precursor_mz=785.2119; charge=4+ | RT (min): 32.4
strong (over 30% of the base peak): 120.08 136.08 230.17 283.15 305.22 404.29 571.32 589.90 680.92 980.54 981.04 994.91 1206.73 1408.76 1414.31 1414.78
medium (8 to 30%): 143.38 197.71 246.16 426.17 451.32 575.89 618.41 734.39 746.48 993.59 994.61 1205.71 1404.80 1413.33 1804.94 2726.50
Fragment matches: {"y1": 451.32, "y10²⁺": 680.92, "y17²⁺": 980.54, "b1": 404.29, "b3": 618.41, "b4": 746.48, "b5²⁺": 589.90, "whole tag": 305.22, "y17²⁺ isotope": 981.04}
Best match: (tmtpro)-VTLQK(tmtpro)PGESGGDGLRPQIASSK(tmtpro)
Posterior probability: 0.90
Runners-up: none
Modified residues: a TMTpro tag on the N-terminus, a TMTpro tag on K5 and a TMTpro tag on K22 | Theoretical neutral mass: 3136.8026 Da | Mass error: +5.1 ppm | Intensity explained: 29% | Backbone bonds with an ion: 6 of 21 | Protein match: Mediator of RNA polymerase II transcription subunit 1 (Med1, Q925J9) | Protein positions: 1410-1431 | Taxon: Mus musculus | Observed mass: 3136.818 Da

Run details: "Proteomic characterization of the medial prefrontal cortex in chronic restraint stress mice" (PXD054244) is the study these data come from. The analysed material came from Mus musculus. Recorded for this sample: material: medial prefrontal cortex. Protein cleavage by trypsin. The instrument used was Orbitrap Fusion Lumos.